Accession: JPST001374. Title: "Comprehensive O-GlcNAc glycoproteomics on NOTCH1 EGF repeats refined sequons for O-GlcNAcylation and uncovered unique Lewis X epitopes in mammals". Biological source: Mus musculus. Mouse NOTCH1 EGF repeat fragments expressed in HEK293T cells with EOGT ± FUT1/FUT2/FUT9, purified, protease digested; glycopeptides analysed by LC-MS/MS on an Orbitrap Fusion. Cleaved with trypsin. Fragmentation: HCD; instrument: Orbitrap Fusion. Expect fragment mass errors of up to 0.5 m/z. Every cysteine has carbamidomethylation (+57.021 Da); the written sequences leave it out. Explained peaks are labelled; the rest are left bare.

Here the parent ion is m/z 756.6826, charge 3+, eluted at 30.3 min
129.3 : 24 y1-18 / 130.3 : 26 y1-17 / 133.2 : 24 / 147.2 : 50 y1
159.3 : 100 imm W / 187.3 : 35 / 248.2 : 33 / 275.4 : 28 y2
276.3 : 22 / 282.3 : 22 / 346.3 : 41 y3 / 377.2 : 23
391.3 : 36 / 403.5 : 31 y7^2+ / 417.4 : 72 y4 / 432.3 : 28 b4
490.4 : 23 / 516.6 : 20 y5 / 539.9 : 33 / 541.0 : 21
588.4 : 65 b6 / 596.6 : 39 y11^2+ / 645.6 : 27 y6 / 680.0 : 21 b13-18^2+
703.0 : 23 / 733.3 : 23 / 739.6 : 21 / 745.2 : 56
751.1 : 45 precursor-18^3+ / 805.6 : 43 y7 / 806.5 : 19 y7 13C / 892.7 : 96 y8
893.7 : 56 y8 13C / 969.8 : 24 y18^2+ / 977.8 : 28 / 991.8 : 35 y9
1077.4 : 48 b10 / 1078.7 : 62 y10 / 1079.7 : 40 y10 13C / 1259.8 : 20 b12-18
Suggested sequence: SGWTGVN[Deamidated]CDVLSVSCEVAAQK 0.85
Formula: C94H150N26O35S2
Theoretical neutral mass: 2267.0198 Da
Error: +2.7 ppm
Bonds covered: 14 of 20
Organism: Mus musculus
Measured neutral mass: 2267.026 Da